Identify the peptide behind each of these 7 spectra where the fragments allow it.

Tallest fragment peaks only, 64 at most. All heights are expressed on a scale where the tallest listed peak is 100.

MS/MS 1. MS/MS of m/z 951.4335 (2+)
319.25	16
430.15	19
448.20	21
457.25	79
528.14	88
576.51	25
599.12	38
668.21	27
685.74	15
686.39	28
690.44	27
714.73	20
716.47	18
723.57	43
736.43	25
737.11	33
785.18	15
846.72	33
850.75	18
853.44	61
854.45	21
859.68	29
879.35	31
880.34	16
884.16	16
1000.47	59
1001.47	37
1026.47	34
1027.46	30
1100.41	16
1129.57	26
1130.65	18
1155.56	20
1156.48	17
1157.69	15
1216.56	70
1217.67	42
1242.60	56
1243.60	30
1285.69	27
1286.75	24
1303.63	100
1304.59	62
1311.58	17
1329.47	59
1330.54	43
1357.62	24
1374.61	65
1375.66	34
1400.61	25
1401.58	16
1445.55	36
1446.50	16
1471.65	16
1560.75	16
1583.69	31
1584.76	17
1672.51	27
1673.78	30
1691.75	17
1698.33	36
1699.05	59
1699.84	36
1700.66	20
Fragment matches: y(3) +DGK at 319.25; y(4) +E at 448.20; y(5) +K at 576.51; y(6) +N at 690.44; y(7) +Y at 853.44; y(8) +F at 1000.47; y(9) +E at 1129.57; y(10) +S at 1216.56; y(11) +S at 1303.63; y(12) +A at 1374.61; y(13) +A at 1445.55; y(13)(2+) at 723.57; y(14) +D at 1560.75; y(15) +M at 1691.75; y(15)(2+) at 846.72; b(4) at 457.25; b(5) +A at 528.14; b(6) +A at 599.12; b(7) +S at 686.39; b(14) at 1583.69; y(4)-H2O at 430.15; y(12)-NH3 at 1357.62; b(7)-H2O at 668.21; y(7) isotope at 854.45; y(8) isotope at 1001.47; y(9) isotope at 1130.65; y(10) isotope at 1217.67; y(11) isotope at 1304.59; y(12) isotope at 1375.66; y(13) isotope at 1446.50; b(14) isotope at 1584.76
Proposed sequence: [Delta:H(2)C(2)]-LAMDAASSEFYNKEDGK
ID confidence: strong
Calculated monoisotopic mass: 1900.8513 Da
Error: +0.6 ppm
Share of listed intensity explained: 57%
From protein: Enolase (eno, P37869)
Neutral mass: 1900.852 Da
Order not fixed by the main ion series: L1-A2, D15-K17

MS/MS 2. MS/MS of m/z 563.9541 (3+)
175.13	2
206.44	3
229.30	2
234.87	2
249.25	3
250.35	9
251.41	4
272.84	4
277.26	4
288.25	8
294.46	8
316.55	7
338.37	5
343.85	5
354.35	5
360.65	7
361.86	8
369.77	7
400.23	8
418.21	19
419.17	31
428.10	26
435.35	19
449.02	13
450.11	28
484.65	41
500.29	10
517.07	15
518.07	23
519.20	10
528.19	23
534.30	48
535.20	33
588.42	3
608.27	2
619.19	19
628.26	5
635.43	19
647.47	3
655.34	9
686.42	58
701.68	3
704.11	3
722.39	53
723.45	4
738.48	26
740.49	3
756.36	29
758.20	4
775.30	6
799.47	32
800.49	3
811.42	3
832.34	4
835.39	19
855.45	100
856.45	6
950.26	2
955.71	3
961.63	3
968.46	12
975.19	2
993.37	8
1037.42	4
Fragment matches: y(1) +R at 175.13; y(2) +L at 288.25; y(3) +M[Oxidation] at 435.35; y(4) +V at 534.30; y(5) +T at 635.43; y(6) +S at 722.39; y(6)(2+) at 361.86; y(7) +I at 835.39; y(11)(2+) at 647.47; b(5) at 655.34; b(6) +T at 756.36; b(7) +V at 855.45; b(7)(2+) at 428.10; b(8) +I at 968.46; b(8)(2+) at 484.65; b(9)(2+) +S at 528.19; b(11)(2+) +TV at 628.26; b(7)-H2O(2+) at 419.17; y(3)-NH3 or y(7)(2+) at 418.21; y(6) isotope at 723.45; b(7) isotope at 856.45
Proposed sequence: [Formyl]-DRPEETVISTVM[Oxidation]LR
ID confidence: moderate
Neutral mass: 1688.840 Da

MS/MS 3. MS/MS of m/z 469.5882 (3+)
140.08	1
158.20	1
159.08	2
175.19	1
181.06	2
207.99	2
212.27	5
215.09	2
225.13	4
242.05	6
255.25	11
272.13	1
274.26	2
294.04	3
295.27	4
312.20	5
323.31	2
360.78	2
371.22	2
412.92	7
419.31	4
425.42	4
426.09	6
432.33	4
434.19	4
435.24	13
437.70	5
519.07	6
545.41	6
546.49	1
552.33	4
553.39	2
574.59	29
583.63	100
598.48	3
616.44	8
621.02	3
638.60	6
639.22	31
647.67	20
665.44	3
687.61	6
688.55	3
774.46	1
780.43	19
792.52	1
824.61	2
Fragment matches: y(5) at 545.41; y(6) +A at 616.44; y(7) +A at 687.61; y(8)(2+) +H at 412.92; y(10)(2+) +VI at 519.07; y(11)(2+) +Q[Deamidated] at 583.63; y(12)(2+) +Q at 647.67; b(3) +IQQ[Deamidated] at 371.22; y(11)-H2O(2+) at 574.59; y(5) isotope at 546.49; y(7) isotope at 688.55
Proposed sequence: IQQ[Deamidated]VIHAAAQNGR
ID confidence: strong
Calculated monoisotopic mass: 1405.7426 Da
Error: +0.1 ppm
Share of listed intensity explained: 53%
From protein: Ribonuclease J2 (rnjB, O31760)
Neutral mass: 1405.743 Da
Order not fixed by the main ion series: V4-I5, A9-R13

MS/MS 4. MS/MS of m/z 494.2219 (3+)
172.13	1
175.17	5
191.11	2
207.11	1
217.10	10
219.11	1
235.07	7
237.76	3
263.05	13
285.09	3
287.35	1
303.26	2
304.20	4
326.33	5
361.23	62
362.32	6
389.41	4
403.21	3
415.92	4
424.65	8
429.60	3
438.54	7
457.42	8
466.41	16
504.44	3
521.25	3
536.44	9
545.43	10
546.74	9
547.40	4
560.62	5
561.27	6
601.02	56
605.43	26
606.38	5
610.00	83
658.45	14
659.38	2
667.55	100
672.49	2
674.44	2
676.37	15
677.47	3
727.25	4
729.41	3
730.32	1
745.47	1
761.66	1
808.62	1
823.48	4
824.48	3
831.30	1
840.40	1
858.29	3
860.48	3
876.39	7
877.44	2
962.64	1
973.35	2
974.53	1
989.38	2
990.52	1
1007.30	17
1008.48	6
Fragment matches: y(1) +R at 175.17; y(2) +E at 304.20; y(3) +G at 361.23; y(4)(2+) +I at 237.76; y(5) +M at 605.43; y(6) +A at 676.37; y(7) +F at 823.48; y(9)(2+) +Q[Deamidated]H at 545.43; y(10)(2+) +E at 610.00; y(11)(2+) +D at 667.55; b(2) +FD at 263.05; b(4) +EQ[Deamidated] at 521.25; b(7) +HFA at 876.39; b(8) +M at 1007.30; y(4)-NH3 at 457.42; y(9)-H2O(2+) at 536.44; y(10)-H2O(2+) at 601.02; a(2) at 235.07; y(3) isotope at 362.32; y(5) isotope at 606.38; y(6) isotope at 677.47; b(7) isotope at 877.44; b(8) isotope at 1008.48
Proposed sequence: FDEQ[Deamidated]HFAMIGER
ID confidence: very strong
Calculated monoisotopic mass: 1479.6453 Da
Error: -0.9 ppm
Share of listed intensity explained: 75%
From protein: Ribonuclease R (rnr, O32231)
Neutral mass: 1479.644 Da
Order not fixed by the main ion series: none

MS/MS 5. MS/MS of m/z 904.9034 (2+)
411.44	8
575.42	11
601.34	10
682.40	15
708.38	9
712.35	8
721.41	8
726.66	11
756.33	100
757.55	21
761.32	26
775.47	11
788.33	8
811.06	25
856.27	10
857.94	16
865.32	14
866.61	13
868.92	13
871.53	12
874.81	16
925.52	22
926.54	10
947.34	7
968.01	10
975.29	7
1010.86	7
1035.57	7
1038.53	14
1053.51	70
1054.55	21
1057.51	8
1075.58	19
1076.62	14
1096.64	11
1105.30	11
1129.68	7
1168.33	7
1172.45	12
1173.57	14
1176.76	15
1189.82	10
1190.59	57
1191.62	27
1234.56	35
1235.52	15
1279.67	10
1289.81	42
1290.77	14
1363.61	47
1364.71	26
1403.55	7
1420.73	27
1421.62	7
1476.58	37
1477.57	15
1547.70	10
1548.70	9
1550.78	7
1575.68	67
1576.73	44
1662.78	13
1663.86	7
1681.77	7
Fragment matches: y(5) at 575.42; y(8) +WYE at 1053.51; y(12)(2+) at 775.47; y(13)(2+) +A at 811.06; b(7) at 756.33; b(10) +WYE at 1234.56; b(11) +E at 1363.61; b(12) +L at 1476.58; b(13) +V at 1575.68; b(14) +S at 1662.78; y(8)-H2O at 1035.57; a(13) at 1547.70; y(8) isotope at 1054.55; b(10) isotope at 1235.52; b(11) isotope at 1364.71; b(12) isotope at 1477.57; b(13) isotope at 1576.73; b(14) isotope at 1663.86
Proposed sequence: TSAEMVDWYEELVSK with a sodium ion in place of a proton (+21.982 Da); the site is not settled
ID confidence: strong
From protein: Enolase (eno, P37869)
Neutral mass: 1807.792 Da

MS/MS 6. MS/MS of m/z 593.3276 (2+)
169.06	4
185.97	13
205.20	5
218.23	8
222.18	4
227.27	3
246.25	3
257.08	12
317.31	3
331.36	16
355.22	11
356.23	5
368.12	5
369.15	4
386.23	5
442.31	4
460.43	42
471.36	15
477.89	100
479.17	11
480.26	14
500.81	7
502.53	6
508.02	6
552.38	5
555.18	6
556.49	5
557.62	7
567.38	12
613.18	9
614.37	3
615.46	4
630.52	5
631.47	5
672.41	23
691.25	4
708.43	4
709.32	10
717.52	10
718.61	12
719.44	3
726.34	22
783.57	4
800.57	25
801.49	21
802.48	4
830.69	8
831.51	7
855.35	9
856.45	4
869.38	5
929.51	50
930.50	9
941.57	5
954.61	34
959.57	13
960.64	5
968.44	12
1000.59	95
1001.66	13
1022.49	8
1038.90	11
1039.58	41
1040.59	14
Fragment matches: y(2) +AK at 218.23; y(3) +L at 331.36; y(4) +E at 460.43; y(6) +VI at 672.41; y(7) +Q at 800.57; y(8) +Q[Deamidated] at 929.51; y(9) +A at 1000.59; y(9)(2+) at 500.81; b(2) +GQ at 185.97; b(3) +A at 257.08; b(4) +Q[Deamidated] at 386.23; b(6) +QV at 613.18; b(7) +I at 726.34; b(8) +E at 855.35; b(9) +L at 968.44; b(10) +A at 1039.58; y(4)-H2O at 442.31; b(2)-NH3 at 169.06; b(4)-H2O at 368.12; b(7)-H2O at 708.43; b(7)-NH3 at 709.32; b(10)-NH3 at 1022.49; b(6) isotope at 614.37; b(8) isotope at 856.45; y(8) isotope at 930.50; y(9) isotope at 1001.66; b(10) isotope at 1040.59
Proposed sequence: GQAQ[Deamidated]QVIELAK
ID confidence: strong
Calculated monoisotopic mass: 1184.6401 Da
Error: +0.5 ppm
Share of listed intensity explained: 55%
From protein: Putative TrmH family tRNA/rRNA methyltransferase YacO (yacO, Q06753)
Neutral mass: 1184.641 Da
Order not fixed by the main ion series: G1-Q2

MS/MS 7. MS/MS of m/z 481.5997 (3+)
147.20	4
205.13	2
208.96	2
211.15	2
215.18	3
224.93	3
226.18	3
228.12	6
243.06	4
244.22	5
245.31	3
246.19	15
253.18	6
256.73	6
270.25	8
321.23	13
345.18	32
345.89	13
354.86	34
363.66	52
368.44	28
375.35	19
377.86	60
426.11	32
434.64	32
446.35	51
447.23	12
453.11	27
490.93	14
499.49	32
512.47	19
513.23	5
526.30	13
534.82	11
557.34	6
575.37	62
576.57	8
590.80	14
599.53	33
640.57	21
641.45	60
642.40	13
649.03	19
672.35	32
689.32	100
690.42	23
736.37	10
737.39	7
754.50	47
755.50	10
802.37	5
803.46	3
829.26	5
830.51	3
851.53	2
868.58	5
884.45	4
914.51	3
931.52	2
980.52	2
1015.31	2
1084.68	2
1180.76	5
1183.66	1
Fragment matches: y(1) +K at 147.20; y(2) +V at 246.19; y(3) +E at 375.35; y(4) +A at 446.35; y(5) +E at 575.37; y(6) +N at 689.32; y(6)(2+) at 345.18; y(7) +L at 802.37; y(8) +Q[Deamidated] at 931.52; b(2) +LR at 270.25; b(4) +LE at 512.47; b(4)(2+) at 256.73; b(5) +Q[Deamidated] at 641.45; b(5)(2+) at 321.23; b(6) +L at 754.50; b(6)(2+) at 377.86; b(7) +N at 868.58; b(7)(2+) at 434.64; b(8)(2+) +E at 499.49; b(9)(2+) +A at 534.82; b(10)(2+) +E at 599.53; b(11)(2+) +V at 649.03; y(5)-H2O at 557.34; y(8)-NH3 at 914.51; b(2)-NH3 at 253.18; b(7)-NH3 at 851.53; b(10)-H2O(2+) or b(10)-NH3(2+) at 590.80; y(4) isotope at 447.23; y(5) isotope at 576.57; b(5) isotope at 642.40; y(6) isotope at 690.42; b(6) isotope at 755.50; y(7) isotope at 803.46
Proposed sequence: LRLEQ[Deamidated]LNEAEVK
ID confidence: very strong
Calculated monoisotopic mass: 1441.7777 Da
Error: -0.3 ppm
Share of listed intensity explained: 68%
From protein: Repressor Rok (rok, O34857)
Neutral mass: 1441.777 Da
Order not fixed by the main ion series: L1-R2, L3-E4

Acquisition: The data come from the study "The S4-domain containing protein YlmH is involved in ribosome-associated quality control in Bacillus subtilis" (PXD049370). The sample was taken from Bacillus subtilis subsp. subtilis str. 168. The digesting enzyme was trypsin. For these measurements the instrument was Q Exactive Plus. Fragments were measured at unit resolution, so match them within 0.5 m/z.